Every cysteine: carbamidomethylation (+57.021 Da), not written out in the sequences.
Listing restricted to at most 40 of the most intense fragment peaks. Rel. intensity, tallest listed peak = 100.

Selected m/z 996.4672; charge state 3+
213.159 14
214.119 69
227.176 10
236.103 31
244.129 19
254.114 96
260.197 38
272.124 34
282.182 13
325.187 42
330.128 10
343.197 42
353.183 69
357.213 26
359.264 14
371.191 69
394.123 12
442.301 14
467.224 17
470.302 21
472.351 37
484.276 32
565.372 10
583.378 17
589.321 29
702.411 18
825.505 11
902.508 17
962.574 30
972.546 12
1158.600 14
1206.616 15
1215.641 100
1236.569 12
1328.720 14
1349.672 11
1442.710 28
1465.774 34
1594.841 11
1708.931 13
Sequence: EAAGNETAEQMVQSVYDDFTVIAEELK
Estimated confidence: 60%
Labelled peaks: a3 (244.129), b3-H2O (254.114), y2 (260.197), b3 (272.124), internal AEE (330.128), y6-NH3^2+ (343.197), internal YDD (394.123), y5 (589.321), y6 (702.411), y8 (902.508), y12 (1442.710)

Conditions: Protease: trypsin.